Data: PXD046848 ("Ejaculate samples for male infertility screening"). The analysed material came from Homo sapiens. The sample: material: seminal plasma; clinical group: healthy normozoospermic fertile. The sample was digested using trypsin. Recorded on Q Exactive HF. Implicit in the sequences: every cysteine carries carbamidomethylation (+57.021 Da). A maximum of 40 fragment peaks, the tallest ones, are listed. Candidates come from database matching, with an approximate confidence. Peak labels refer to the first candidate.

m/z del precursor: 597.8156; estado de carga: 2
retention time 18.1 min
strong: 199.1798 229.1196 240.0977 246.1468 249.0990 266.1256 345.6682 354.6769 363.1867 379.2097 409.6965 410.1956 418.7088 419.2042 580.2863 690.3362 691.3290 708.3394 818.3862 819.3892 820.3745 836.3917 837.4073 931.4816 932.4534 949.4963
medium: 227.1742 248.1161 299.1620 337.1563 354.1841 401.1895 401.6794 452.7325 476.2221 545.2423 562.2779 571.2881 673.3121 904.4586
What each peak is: [(199.1798, "int LL-CO"), (227.1742, "int LL"), (229.1196, "y2-NH3"), (246.1468, "y2"), (248.1161, "b2-H2O"), (249.0990, "b2-NH3"), (266.1256, "b2"), (345.6682, "b7-H2O++"), (354.6769, "b7++"), (379.2097, "b3"), (409.6965, "b8-H2O++"), (410.1956, "b8-NH3++"), (418.7088, "b8++"), (419.2042, "b4-NH3"), (476.2221, "b5-NH3"), (562.2779, "b6-H2O"), (580.2863, "b6"), (690.3362, "b7-H2O"), (691.3290, "b7-NH3"), (708.3394, "b7"), (818.3862, "b8-H2O"), (819.3892, "b8-NH3"), (836.3917, "b8"), (931.4816, "b9-H2O"), (932.4534, "b9-NH3"), (949.4963, "b9")]
Top hit: QHLGGSQQLLN [99%]
Modified residues: none | Elemental formula: C50H83N17O17 | Calculated mass: 1193.6153 Da | Cleavages seen: 6 of 10 | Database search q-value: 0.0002 | Source protein: Semenogelin-2 (SEMG2, Q02383) | Position in protein: 98-108 | Protein's organism: Homo sapiens | Termini: one end was not made by the enzyme